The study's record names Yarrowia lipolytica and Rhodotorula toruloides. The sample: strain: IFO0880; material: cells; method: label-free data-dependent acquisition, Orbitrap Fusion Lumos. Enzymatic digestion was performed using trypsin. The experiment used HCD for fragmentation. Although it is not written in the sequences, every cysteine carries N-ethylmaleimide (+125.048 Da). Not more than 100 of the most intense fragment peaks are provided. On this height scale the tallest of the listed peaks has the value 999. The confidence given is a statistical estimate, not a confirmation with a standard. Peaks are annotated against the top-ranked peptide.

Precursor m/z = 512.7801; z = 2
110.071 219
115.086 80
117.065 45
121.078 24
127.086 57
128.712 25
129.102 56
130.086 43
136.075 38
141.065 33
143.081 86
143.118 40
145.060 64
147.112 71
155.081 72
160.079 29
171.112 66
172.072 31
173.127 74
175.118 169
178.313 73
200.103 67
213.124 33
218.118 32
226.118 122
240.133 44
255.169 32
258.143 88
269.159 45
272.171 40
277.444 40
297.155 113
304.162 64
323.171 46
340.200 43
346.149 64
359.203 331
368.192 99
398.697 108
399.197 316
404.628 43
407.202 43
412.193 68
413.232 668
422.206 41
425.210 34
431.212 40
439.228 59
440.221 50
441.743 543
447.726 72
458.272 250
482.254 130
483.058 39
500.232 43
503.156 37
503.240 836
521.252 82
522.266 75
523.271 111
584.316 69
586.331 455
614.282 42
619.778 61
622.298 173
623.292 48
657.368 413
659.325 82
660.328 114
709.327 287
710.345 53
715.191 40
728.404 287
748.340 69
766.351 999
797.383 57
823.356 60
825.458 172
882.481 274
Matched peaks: y8^2 (413.232), y9^2 (441.743), y5 (586.331), y6 (657.368), y3 (359.203), y7 (728.404), y9 (882.481), y4 (458.272), y8 (825.458), y1 (175.118), int(AGP) (226.118), b4 (297.155), b5 (368.192), b2 (143.081), a2 (115.086), int(GP) (155.081), b3 (200.103), b6 (439.228), int(GP-28) (127.086), a4 (269.159), int(PAA) (240.133), a5 (340.200)
Peptide: AAGPAAQVPSR
Confidence: 99%
Modifications: none
Elemental formula: C43H73N15O14
Calculated monoisotopic mass: 1023.5461 Da
Precursor error: -0.5 ppm
Termini: one end was not made by the enzyme